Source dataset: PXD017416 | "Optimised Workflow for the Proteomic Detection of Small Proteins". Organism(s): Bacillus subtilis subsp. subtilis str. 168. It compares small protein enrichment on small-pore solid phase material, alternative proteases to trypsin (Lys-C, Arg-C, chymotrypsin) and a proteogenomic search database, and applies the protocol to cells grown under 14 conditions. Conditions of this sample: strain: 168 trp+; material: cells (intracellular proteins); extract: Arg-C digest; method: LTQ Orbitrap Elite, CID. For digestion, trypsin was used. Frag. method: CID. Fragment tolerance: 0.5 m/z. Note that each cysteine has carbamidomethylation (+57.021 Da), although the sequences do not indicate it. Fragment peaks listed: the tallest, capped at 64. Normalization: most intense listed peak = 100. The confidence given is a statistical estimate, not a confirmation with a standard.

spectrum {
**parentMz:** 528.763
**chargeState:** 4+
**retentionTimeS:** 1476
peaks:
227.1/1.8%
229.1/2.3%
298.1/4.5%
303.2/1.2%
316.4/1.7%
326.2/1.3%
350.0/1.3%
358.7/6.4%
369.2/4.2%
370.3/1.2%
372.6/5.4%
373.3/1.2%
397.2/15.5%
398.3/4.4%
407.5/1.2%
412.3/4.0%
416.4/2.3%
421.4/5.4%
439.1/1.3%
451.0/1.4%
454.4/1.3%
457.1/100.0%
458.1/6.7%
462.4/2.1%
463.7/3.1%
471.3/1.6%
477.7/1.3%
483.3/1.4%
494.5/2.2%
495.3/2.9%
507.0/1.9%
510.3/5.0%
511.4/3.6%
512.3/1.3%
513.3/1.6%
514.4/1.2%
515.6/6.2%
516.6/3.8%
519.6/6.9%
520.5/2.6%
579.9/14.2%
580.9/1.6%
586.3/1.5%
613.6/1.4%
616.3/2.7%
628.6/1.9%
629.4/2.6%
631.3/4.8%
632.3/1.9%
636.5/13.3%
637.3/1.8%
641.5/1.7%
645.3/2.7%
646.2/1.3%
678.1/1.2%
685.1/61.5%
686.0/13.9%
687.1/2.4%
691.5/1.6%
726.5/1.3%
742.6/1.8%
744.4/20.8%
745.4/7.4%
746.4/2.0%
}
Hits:
1. VKCGADIPIEERDPEEVR (99%)
PTMs: only the fixed ones
Cleavages seen: 4 of 17
From protein: Methylthioribose-1-phosphate isomerase (mtnA, O31662)
Protein positions: 281-298
Species: Bacillus subtilis
Stretches of unproven order: V1-D6, I7-P8, E10-D13, P14-R18
Peak annotations: y5+ at 629.4, y9++ at 579.9, y10++ at 636.5, b6+ at 631.3, y11+++ or b12+++ at 457.1, y11++ or b12++ at 685.1, y6+ or b7+ at 744.4, b6+ iso1 at 632.3